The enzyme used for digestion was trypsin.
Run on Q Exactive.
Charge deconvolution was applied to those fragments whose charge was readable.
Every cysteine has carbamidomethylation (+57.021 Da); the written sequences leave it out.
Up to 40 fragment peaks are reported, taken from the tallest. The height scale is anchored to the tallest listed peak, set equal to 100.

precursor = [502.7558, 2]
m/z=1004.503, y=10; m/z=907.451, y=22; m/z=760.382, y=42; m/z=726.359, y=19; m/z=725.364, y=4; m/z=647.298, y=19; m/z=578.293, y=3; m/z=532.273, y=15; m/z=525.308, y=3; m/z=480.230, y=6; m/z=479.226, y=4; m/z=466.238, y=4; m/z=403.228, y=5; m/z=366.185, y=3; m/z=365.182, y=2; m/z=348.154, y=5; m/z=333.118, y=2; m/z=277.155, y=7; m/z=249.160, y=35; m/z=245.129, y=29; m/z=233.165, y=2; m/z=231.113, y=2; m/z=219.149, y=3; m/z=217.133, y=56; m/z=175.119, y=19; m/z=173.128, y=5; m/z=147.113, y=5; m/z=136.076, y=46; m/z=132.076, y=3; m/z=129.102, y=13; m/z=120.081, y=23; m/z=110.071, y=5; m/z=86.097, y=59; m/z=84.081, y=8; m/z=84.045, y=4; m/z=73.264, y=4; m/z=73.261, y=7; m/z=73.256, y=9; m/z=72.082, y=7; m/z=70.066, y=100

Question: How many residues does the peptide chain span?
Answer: 8 amino acid residues.

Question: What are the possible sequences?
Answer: PFLDELDR (secure, 99%)

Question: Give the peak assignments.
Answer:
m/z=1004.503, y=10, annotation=prec; m/z=907.451, y=22, annotation=y7; m/z=760.382, y=42, annotation=y6; m/z=726.359, y=19, annotation=n/a; m/z=725.364, y=4, annotation=n/a; m/z=647.298, y=19, annotation=y5; m/z=578.293, y=3, annotation=n/a; m/z=532.273, y=15, annotation=y4; m/z=525.308, y=3, annotation=n/a; m/z=480.230, y=6, annotation=n/a; m/z=479.226, y=4, annotation=n/a; m/z=466.238, y=4, annotation=n/a; m/z=403.228, y=5, annotation=y3; m/z=366.185, y=3, annotation=n/a; m/z=365.182, y=2, annotation=n/a; m/z=348.154, y=5, annotation=n/a; m/z=333.118, y=2, annotation=n/a; m/z=277.155, y=7, annotation=n/a; m/z=249.160, y=35, annotation=n/a; m/z=245.129, y=29, annotation=b2; m/z=233.165, y=2, annotation=n/a; m/z=231.113, y=2, annotation=n/a; m/z=219.149, y=3, annotation=n/a; m/z=217.133, y=56, annotation=a2; m/z=175.119, y=19, annotation=y1; m/z=173.128, y=5, annotation=n/a; m/z=147.113, y=5, annotation=n/a; m/z=136.076, y=46, annotation=n/a; m/z=132.076, y=3, annotation=n/a; m/z=129.102, y=13, annotation=n/a; m/z=120.081, y=23, annotation=imm(F); m/z=110.071, y=5, annotation=n/a; m/z=86.097, y=59, annotation=imm(L/I); m/z=84.081, y=8, annotation=n/a; m/z=84.045, y=4, annotation=imm(E-H2O); m/z=73.264, y=4, annotation=n/a; m/z=73.261, y=7, annotation=n/a; m/z=73.256, y=9, annotation=n/a; m/z=72.082, y=7, annotation=n/a; m/z=70.066, y=100, annotation=imm(P)